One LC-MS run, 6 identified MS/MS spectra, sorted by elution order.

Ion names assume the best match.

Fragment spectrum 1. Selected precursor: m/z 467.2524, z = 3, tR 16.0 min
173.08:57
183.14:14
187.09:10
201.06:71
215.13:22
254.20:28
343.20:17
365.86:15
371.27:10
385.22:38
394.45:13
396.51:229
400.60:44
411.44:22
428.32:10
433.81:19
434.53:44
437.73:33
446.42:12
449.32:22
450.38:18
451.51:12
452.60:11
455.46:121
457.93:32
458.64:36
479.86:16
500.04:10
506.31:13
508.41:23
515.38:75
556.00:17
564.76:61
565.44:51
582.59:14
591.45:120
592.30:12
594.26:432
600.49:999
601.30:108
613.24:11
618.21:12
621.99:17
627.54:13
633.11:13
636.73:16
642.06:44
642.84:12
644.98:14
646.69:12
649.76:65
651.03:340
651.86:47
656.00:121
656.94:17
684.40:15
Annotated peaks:
* 173.08 = a2
* 201.06 = b2
* 254.20 = b3-H2O
* 411.44 = y7 2+
* 508.41 = b10 2+
* 515.38 = y9 2+
* 564.76 = y10 2+
* 591.45 = y11-H2O 2+
* 600.49 = y11 2+
* 651.03 = y12 2+
Sequences that fit:
1. VTAVAHHAIDHTK | firm, 99%

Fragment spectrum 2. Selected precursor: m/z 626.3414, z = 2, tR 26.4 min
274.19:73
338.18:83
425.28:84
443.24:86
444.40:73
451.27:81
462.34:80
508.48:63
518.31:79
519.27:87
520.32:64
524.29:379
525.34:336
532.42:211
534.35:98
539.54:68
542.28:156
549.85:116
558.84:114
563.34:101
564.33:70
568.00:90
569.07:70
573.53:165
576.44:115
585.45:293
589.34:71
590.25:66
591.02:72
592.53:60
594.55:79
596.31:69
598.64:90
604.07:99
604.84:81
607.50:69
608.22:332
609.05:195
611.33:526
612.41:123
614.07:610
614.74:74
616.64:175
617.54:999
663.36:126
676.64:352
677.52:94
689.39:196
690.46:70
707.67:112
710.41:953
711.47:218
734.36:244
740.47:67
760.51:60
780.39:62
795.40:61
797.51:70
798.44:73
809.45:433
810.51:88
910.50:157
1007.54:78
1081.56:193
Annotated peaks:
* 338.18 = y2
* 425.28 = b5-H2O
* 443.24 = b5
* 524.29 = y4
* 532.42 = y10-H2O 2+
* 542.28 = b6
* 611.33 = y5
* 612.41 = y5 isotope
* 617.54 = parent-H2O 2+
* 710.41 = y6
* 711.47 = y6 isotope
* 797.51 = b9-H2O
* 798.44 = b9-NH3
* 809.45 = y7
* 810.51 = y7 isotope
* 910.50 = y8
* 1007.54 = y9-NH3
* 1081.56 = y10
Sequences that fit:
1. VAGNTVVSSVYR | firm, 99%

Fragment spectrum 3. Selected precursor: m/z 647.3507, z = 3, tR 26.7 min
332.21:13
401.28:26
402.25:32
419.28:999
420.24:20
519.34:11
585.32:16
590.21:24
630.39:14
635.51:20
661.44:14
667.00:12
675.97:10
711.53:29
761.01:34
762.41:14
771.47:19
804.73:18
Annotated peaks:
* 402.25 = y4-H2O
* 711.53 = b15 2+
* 761.01 = b16 2+
* 771.47 = b7
Sequences that fit:
1. RVVDVSDPGGPVTAAVSTGR | good, 90%

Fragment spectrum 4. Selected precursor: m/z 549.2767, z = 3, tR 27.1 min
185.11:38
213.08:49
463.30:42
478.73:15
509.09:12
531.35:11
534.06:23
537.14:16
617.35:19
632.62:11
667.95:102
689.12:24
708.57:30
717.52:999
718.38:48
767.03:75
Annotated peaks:
* 185.11 = a2
* 213.08 = b2
* 667.95 = y11 2+
* 708.57 = y12-H2O 2+
* 717.52 = y12 2+
* 767.03 = y13 2+
Sequences that fit:
1. IVVTC[Carbamidomethyl]PHC[Carbamidomethyl]FNTIGK | good, 90%

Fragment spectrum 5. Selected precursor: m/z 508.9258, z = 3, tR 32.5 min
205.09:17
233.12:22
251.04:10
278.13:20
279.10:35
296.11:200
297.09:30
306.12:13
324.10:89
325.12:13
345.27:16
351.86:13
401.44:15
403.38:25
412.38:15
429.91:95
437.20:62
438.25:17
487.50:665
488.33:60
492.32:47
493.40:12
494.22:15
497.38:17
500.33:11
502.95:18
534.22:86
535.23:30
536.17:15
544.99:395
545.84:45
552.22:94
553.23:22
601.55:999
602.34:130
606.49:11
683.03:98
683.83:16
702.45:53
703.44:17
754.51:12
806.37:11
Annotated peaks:
* 296.11 = a2
* 324.10 = b2
* 403.38 = b6-H2O 2+
* 429.91 = y7 2+
* 437.20 = b3
* 438.25 = b3 isotope
* 487.50 = y8 2+
* 492.32 = y4
* 493.40 = y4 isotope
* 534.22 = b4-H2O
* 535.23 = b4-H2O isotope
* 544.99 = y9 2+
* 552.22 = b4
* 553.23 = b4 isotope
* 601.55 = y10 2+
* 683.03 = y11 2+
* 702.45 = y6
* 703.44 = y6 isotope
Sequences that fit:
1. C[Carbamidomethyl]YLDDRPIFLGR | firm, 99%

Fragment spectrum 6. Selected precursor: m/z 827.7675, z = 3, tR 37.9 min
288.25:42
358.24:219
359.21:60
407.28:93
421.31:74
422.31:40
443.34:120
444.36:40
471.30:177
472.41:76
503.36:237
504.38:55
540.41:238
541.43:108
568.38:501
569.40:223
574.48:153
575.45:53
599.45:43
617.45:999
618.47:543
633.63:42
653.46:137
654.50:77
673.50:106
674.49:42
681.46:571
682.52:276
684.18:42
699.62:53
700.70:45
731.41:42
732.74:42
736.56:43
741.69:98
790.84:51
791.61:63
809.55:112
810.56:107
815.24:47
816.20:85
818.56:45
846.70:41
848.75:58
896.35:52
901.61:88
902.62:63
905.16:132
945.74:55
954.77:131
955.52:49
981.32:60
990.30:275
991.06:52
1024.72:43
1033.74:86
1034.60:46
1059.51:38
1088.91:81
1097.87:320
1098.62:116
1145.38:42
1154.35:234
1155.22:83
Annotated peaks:
* 288.25 = y2
* 503.36 = y4
* 504.38 = y4 isotope
* 574.48 = y5
* 633.63 = b11 2+
* 673.50 = y6
* 674.49 = y6 isotope
* 684.18 = b12 2+
* 741.69 = b13 2+
* 848.75 = b15 2+
* 901.61 = y8
* 902.62 = y8 isotope
* 905.16 = b16 2+
* 954.77 = b17 2+
* 990.30 = b18 2+
* 1033.74 = b19 2+
* 1088.91 = b20-H2O 2+
* 1097.87 = b20 2+
* 1098.62 = y10-NH3
* 1154.35 = b21 2+
Sequences that fit:
1. VQVEHTVTEEITDVDLVASQLR | firm, 99%

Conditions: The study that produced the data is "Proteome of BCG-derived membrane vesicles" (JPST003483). Sample organism: Mycobacterium tuberculosis variant bovis BCG. Sample details: strain: BCG; material: membrane vesicles; extract: SDS-PAGE in-gel tryptic digest. Proteins were subjected to digestion with trypsin. The data come from LTQ Orbitrap Velos Pro. Fragment m/z values are accurate only to about 0.5.